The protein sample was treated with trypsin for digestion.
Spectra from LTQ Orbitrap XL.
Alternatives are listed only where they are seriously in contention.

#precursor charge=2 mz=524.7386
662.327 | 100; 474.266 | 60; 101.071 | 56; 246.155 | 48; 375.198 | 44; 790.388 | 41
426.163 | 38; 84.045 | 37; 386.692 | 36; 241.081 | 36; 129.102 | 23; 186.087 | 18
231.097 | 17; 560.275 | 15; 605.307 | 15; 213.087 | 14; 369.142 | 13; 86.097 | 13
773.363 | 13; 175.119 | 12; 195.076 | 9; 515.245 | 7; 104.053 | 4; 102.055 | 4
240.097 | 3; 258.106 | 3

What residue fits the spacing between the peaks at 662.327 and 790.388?
The peaks are 128.061 apart, matching glutamine (Q) with residue mass 128.059.

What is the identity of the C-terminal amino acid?
Arginine, symbol R.

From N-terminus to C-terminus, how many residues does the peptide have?
Number of residues: 9.

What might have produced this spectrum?
  EEQGMVEAR (confidence 0.99)

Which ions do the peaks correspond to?
175.119 y_1 | 246.155 y_2 | 375.198 y_3 | 474.266 y_4 | 605.307 y_5 | 662.327 y_6 | 790.388 y_7 | 773.363 y_7-NH3 | 386.692 y_7-H2O 2+ | 241.081 b_2-H2O | 369.142 b_3-H2O | 426.163 b_4-H2O | 102.055 a_1 | 231.097 a_2 | 186.087 int QG | 240.097 int EQ-H2O | 258.106 int EQ | 84.045 immonium E-H2O | 101.071 immonium Q | 104.053 immonium M

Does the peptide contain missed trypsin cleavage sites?
The peptide contains none.